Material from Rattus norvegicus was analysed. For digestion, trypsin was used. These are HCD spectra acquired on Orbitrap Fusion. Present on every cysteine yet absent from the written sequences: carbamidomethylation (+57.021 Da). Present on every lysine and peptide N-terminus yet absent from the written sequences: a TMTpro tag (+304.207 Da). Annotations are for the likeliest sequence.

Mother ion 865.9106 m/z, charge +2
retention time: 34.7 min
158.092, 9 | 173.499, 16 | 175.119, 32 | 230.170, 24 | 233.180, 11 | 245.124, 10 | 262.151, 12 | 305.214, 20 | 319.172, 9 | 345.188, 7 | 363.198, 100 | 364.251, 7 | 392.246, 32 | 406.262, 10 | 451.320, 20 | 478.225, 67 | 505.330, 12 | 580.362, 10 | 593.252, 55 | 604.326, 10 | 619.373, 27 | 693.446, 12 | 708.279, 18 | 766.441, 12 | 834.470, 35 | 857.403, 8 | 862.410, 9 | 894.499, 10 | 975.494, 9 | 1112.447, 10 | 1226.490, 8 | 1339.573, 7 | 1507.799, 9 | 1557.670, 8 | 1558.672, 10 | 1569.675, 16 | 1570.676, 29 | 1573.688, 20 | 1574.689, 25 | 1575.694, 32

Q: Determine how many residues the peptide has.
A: Residue count: 12.

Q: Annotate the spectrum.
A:
175.119 y1 +R
262.151 y2 +S
363.198 y3 +T
478.225 y4 +D
593.252 y5 +D
708.279 y6 +D
1112.447 y9 +FQE
1226.490 y10 +N
1339.573 y11 +L
392.246 b1 +S
505.330 b2 +L
619.373 b3 +N
766.441 b4 +F
894.499 b5 +Q
158.092 y1-NH3
245.124 y2-NH3
345.188 y3-H2O
364.251 a1
857.403 precursor-NH3++
305.214 cleaved tag

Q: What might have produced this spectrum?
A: SLNFQEDDDTSR
Estimated confidence: 99%
Close rivals: nothing close

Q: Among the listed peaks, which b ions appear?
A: b1, b2, b3, b4 and b5.

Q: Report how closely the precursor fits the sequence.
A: Since the calculated m/z is 865.9113, the error works out to -0.8 ppm.

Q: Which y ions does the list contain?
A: y1, y2, y3, y4, y5, y6, y9, y10 and y11.